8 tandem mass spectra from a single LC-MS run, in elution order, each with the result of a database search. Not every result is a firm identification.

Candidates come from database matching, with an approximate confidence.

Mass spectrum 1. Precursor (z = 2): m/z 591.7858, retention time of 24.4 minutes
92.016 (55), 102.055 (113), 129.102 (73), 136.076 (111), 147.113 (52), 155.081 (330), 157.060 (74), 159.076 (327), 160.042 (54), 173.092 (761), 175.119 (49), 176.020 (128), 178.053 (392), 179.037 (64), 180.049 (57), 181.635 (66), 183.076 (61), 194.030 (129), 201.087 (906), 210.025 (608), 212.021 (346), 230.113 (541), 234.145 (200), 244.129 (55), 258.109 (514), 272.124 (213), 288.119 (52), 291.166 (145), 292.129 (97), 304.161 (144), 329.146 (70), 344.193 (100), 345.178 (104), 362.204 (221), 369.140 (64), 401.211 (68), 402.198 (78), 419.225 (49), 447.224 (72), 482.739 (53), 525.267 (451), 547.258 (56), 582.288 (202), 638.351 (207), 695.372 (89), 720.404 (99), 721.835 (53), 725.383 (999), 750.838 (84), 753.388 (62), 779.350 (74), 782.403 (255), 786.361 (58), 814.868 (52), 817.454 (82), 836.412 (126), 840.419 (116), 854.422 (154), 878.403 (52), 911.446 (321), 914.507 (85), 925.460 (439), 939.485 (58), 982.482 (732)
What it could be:
#1 AE[+57.0215]AESLYQSK: about even, 40%
#2 [+57.0215]-AEAESLYQSK: less likely, 25%
#3 AEAE[+57.0215]SLYQSK: less likely, 10%
The site of the modification is ambiguous.
Observed mass: 1181.557 Da
Marked peaks, taking the likeliest candidate: 102.06: immonium E; 129.10: y1-H2O; 136.08: immonium Y; 147.11: y1; 230.11: a2; 234.15: y2; 258.11: b2; 288.12: internal AES; 329.15: b3; 344.19: y3-H2O; 345.18: y3-NH3; 362.20: y3; 525.27: y4; 547.26: y9-H2O++; 638.35: y5; 725.38: y6; 836.41: y7-H2O; 854.42: y7; 925.46: y8

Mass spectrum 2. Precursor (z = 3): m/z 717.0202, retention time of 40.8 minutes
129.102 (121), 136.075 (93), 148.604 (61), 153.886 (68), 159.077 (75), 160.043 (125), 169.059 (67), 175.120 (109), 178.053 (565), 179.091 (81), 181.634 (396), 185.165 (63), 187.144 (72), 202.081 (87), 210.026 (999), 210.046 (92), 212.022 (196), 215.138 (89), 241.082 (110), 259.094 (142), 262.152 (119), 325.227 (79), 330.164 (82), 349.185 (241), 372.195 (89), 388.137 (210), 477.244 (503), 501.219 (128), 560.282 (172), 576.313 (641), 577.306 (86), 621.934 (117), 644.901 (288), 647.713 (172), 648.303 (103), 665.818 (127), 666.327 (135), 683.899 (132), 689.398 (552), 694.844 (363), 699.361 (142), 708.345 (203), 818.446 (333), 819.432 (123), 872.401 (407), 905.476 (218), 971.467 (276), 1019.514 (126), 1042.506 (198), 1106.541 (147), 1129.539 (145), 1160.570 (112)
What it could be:
#1 TEELNREVATNTEALQSSR via the M+1 peak: about even, 60%
#2 TEELNREVATN[+0.9840]TEALQSSR: less likely, 5%
The extra dalton could be deamidation or an isotope peak.
Observed mass: 2148.039 Da (M+1 peak)
Marked peaks, taking the likeliest candidate: 175.12: y1; 262.15: y2; 349.19: y3; 372.20: b6++; 477.24: y4; 694.84: y13-NH3++; 872.40: b7; 971.47: b8; 1042.51: b9; 1106.54: y10; 1160.57: y11-NH3

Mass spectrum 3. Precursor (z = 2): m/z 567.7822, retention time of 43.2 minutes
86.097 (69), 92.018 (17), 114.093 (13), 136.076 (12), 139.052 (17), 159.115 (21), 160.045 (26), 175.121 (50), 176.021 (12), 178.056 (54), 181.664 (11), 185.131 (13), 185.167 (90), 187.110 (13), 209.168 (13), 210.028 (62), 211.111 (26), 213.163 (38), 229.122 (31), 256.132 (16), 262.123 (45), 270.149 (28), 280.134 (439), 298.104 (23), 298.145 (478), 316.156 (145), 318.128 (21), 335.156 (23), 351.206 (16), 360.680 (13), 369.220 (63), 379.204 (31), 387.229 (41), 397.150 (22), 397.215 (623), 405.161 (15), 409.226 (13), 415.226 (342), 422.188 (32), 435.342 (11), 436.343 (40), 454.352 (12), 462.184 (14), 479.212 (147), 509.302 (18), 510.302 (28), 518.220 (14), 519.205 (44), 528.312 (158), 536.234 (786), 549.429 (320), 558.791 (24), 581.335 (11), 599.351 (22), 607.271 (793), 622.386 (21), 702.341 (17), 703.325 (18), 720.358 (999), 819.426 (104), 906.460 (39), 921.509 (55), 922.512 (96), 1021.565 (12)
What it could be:
#1 [+27.9949]-ISSVLAGGSC[+57.0215]R: highly likely, 90%
PTMs: formylation on the N-terminus and carbamidomethylation on C10
Precursor mass error: -0.1 ppm
Observed mass: 1133.550 Da
Marked peaks: 86.10: immonium L/I; 114.09: a1; 159.12: internal SV-CO; 175.12: y1; 185.13: internal LA; 185.17: internal VL-CO; 187.11: internal SV; 211.11: b2-H2O; 213.16: internal VL; 229.12: b2; 298.15: b3-H2O; 316.16: b3; 318.13: y2-NH3; 335.16: y2; 360.68: y7++; 387.23: a4; 397.22: b4-H2O; 405.16: y3-NH3; 415.23: b4; 422.19: y3; 462.18: y4-NH3; 479.21: y4; 510.30: b5-H2O; 518.22: y5-H2O; 519.21: y5-NH3; 528.31: b5; 536.23: y5; 558.79: precursor-H2O++; 581.34: b6-H2O; 599.35: b6; 607.27: y6; 702.34: y7-H2O; 703.33: y7-NH3; 720.36: y7; 819.43: y8; 906.46: y9

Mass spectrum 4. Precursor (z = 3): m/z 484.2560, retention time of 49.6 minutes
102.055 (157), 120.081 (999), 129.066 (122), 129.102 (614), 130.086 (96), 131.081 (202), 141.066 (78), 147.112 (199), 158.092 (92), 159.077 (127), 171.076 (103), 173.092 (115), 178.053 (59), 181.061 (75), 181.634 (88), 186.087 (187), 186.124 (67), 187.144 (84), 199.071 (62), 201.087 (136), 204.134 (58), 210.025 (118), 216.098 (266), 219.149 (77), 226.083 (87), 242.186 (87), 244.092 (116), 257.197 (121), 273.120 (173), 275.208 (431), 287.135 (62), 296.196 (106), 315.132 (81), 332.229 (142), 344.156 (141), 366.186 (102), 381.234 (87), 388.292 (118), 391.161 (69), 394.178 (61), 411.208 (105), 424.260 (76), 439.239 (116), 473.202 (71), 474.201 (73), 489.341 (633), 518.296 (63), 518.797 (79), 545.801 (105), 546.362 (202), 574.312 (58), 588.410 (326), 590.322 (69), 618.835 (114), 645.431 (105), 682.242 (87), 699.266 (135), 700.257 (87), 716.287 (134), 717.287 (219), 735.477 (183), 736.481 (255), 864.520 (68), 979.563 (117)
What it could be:
#1 [+57.0215]-TNAENEFVTIKK: more likely than not, 65%
#2 TNAE[+57.0215]NEFVTIKK: less likely, 5%
The site of the modification is ambiguous.
Observed mass: 1449.746 Da
Marked peaks, taking the likeliest candidate: 102.06: immonium E; 120.08: immonium F; 129.10: y1-H2O; 130.09: y1-NH3; 131.08: a1; 147.11: y1; 158.09: internal NA-CO; 159.08: b1; 173.09: internal AE-CO; 186.09: internal NA; 201.09: internal AE; 216.10: internal EN-CO; 226.08: internal EN-H2O; 242.19: internal IK; 244.09: internal EN; 257.20: y2-H2O; 273.12: b2; 275.21: y2; 315.13: internal NAE; 344.16: b3; 388.29: y3; 391.16: internal NEF; 473.20: b4; 489.34: y4; 588.41: y5; 699.27: b6-NH3; 716.29: b6; 735.48: y6; 864.52: y7

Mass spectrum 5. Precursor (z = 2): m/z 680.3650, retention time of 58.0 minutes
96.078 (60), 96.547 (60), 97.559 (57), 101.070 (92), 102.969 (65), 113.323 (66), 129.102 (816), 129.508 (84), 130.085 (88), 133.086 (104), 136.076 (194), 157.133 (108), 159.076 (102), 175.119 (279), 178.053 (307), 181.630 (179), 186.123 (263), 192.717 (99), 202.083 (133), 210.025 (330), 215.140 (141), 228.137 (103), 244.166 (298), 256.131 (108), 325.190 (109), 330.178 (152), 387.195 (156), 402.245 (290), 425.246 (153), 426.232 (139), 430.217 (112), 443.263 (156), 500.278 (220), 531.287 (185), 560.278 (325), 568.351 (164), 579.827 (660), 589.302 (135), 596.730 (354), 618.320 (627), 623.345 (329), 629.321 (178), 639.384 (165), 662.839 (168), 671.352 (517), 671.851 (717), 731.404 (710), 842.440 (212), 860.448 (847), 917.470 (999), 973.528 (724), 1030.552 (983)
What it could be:
#1 NSKIE[+57.0215]ISELNR: more likely than not, 70%
Observed mass: 1358.715 Da
Marked peaks: 175.12: y1; 202.08: b2; 228.14: internal LN; 330.18: b3; 402.25: y3; 425.25: b4-H2O; 426.23: b4-NH3; 443.26: b4; 531.29: y4; 579.83: y9++; 618.32: y5; 623.35: y10++; 629.32: b5; 671.35: precursor-H2O++; 671.85: precursor-NH3++; 731.40: y6; 917.47: y7; 1030.55: y8

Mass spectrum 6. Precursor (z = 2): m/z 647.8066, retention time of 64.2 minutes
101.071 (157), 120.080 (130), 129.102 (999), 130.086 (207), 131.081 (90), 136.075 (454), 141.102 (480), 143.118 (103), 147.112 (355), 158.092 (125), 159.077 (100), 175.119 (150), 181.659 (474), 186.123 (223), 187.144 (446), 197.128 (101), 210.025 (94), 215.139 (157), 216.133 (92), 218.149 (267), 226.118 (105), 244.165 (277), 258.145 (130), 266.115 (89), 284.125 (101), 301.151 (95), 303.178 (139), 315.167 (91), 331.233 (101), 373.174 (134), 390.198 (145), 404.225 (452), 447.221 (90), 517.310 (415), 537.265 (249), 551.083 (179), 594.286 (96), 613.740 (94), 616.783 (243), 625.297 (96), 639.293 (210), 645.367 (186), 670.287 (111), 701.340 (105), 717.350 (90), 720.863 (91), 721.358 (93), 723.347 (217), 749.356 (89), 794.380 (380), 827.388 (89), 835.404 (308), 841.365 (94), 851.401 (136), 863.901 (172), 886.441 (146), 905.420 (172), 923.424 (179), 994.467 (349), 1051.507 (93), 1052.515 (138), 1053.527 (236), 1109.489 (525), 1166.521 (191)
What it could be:
#1 [+57.0215]-KDAEAWFNEK: about even, 55%
#2 K[+57.0215]DAEAWFNEK: less likely, 20%
The site of the modification is ambiguous.
Observed mass: 1293.599 Da
Marked peaks, taking the likeliest candidate: 120.08: immonium F; 129.10: y1-H2O; 130.09: y1-NH3; 147.11: y1; 186.12: b1; 258.15: y2-H2O; 284.13: b2-NH3; 301.15: b2; 373.17: y3-NH3; 390.20: y3; 537.27: y4; 639.29: precursor-NH3++; 723.35: y5; 794.38: y6; 905.42: b7; 923.42: y7; 994.47: y8; 1109.49: y9

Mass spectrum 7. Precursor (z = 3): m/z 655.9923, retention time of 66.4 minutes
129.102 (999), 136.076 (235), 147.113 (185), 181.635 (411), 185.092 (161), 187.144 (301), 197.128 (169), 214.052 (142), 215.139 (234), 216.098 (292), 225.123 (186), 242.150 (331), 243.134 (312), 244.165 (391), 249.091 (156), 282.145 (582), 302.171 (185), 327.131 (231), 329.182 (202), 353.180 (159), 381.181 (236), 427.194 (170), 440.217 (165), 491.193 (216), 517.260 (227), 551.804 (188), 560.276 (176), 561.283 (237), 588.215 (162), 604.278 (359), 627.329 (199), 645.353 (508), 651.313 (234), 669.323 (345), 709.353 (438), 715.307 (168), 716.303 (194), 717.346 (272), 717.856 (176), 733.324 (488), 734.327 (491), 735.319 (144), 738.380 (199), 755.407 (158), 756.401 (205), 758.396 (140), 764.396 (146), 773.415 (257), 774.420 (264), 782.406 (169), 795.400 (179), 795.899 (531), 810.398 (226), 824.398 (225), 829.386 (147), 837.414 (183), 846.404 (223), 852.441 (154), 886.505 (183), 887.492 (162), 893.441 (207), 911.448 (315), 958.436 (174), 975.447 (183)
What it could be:
#1 TM[+15.9949]QNLEIELQSQLSM[+57.0215]K: about even, 55%
#2 TM[+15.9949]QNLEIE[+57.0215]LQSQLSMK: less likely, 15%
The site of the modification is ambiguous.
Observed mass: 1964.955 Da
Marked peaks, taking the likeliest candidate: 129.10: y1-H2O; 147.11: y1; 185.09: b2-CH4SO; 249.09: b2; 427.19: b4-CH4SO; 491.19: b4; 604.28: b5; 669.32: b6-CH4SO; 715.31: b6-H2O; 716.30: b6-NH3; 733.32: b6; 782.41: b7-CH4SO; 829.39: b7-NH3; 846.40: b7; 911.45: b8-CH4SO; 958.44: b8-NH3; 975.45: b8

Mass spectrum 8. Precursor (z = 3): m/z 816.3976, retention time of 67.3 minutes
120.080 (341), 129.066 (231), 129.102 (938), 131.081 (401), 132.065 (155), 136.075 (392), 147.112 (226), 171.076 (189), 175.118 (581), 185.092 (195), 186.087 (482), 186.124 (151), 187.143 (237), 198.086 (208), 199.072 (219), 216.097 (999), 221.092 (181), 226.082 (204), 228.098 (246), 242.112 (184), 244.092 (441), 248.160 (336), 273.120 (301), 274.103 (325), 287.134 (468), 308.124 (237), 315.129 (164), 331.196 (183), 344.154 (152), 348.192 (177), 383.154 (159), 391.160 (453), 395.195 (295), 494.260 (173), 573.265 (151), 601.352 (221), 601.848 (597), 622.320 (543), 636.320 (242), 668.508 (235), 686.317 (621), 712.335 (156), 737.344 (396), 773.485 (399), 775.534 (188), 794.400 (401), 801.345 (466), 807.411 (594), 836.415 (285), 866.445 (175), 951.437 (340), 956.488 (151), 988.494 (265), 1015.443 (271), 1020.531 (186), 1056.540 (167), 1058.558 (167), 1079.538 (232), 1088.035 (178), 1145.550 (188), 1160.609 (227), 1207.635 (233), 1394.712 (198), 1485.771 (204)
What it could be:
#1 TNAE[+57.0215]NEFVTIKKDVDGAYM[+15.9949]TK: less likely, 35%
#2 TNAENE[+57.0215]FVTIKKDVDGAYM[+15.9949]TK: less likely, 35%
The site of the modification is ambiguous.
Observed mass: 2446.171 Da
Marked peaks, taking the likeliest candidate: 120.08: immonium F; 129.10: y1-H2O; 136.08: immonium Y; 147.11: y1; 198.09: b2-H2O; 199.07: b2-NH3; 216.10: b2; 244.09: internal DGA; 248.16: y2; 287.13: b3; 331.20: y3-CH4SO; 348.19: internal FVT; 391.16: internal NEF; 395.20: y3; 494.26: y4-CH4SO; 622.32: y6-CH4SO; 636.32: y11++; 686.32: y6; 737.34: y7-CH4SO; 801.35: y7; 836.42: y8-CH4SO; 866.45: y15++; 951.44: y9-CH4SO; 1015.44: y9; 1079.54: y10-CH4SO; 1207.64: y11-CH4SO; 1485.77: y13

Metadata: This one is from Mus musculus. Recorded for this sample: material: keratinocytes; genotype: Cre-inducible TurboID-MAP3K1 transgenic. Enzyme: trypsin. Acquisition details: instrument Orbitrap Eclipse, fragmentation HCD.